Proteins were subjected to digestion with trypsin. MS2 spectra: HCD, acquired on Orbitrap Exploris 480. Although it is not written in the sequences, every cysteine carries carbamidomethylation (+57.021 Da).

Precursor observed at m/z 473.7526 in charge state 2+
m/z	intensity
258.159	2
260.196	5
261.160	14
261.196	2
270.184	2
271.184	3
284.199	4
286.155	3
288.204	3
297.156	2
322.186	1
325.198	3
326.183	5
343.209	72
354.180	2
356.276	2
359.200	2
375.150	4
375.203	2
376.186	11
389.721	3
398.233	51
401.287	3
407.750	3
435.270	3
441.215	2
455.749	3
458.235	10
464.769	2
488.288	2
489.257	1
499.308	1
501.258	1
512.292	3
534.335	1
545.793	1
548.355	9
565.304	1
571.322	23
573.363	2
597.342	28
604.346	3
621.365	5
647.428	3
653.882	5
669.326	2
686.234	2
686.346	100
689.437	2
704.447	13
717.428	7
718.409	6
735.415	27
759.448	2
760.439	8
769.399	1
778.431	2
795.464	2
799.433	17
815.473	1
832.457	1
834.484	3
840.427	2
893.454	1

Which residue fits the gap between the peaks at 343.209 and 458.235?
Between the peaks lies a gap of 115.026, matching aspartate (D), for which the residue mass is 115.027.

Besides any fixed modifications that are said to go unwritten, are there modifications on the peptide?
No, there is none to report.

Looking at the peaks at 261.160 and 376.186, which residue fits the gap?
Here the gap is 115.026, a match for aspartate (D) with its residue mass of 115.027.

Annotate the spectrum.
343.209 (y3+) | 458.235 (y4+) | 571.322 (y5+) | 686.346 (y6+) | 799.433 (y7+) | 261.160 (b2+) | 376.186 (b3+) | 325.198 (y3-H2O+) | 326.183 (y3-NH3+) | 669.326 (y6-NH3+)

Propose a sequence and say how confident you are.
FLDLDPAR [99%]

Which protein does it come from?
Terpene synthase (MXAN_6247, Q1CYZ7), residues 643 to 650.

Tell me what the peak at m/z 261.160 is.
m/z 261.160: b2+, the first 2 residues (FL), charge 1+.

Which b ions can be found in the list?
b2 and b3.